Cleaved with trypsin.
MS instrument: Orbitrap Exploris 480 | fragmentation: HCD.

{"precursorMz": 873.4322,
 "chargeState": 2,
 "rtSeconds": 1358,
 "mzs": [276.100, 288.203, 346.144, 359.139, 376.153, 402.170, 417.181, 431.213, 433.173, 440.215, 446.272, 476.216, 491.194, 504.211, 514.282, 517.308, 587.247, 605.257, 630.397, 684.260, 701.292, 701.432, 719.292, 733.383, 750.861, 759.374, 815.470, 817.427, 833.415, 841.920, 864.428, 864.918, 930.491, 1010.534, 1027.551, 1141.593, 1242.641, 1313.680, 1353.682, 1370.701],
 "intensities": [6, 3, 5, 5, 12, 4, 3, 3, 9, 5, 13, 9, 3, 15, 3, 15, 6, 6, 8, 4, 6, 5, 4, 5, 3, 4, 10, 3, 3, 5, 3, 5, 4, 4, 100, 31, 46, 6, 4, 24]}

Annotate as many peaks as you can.
int(M[+15.9949]GA) 276.100; y2 288.203; b3 376.153; b4 433.173; b5-CH4SO 440.215; y4 446.272; a5 476.216; b5 504.211; y10²⁺ 514.282; y5 517.308; b6-H2O 587.247; b6 605.257; y6 630.397; b7-H2O 701.292; y7 701.432; b7 719.292; y15-NH3²⁺ 750.861; y15²⁺ 759.374; y8 815.470; precursor-H2O²⁺ 864.428; precursor-NH3²⁺ 864.918; y9 930.491; y10-NH3 1010.534; y10 1027.551; y11 1141.593; y12 1242.641; y13 1313.680; y14-NH3 1353.682; y14 1370.701

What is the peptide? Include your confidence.
DLM[+15.9949]GATNPDNALAGTLR
Reliability: 90%

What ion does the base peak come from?
Ion: y10. m/z: 1027.551. Corresponds to the last 10 residues (PDNALAGTLR), charge 1+.

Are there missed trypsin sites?
None.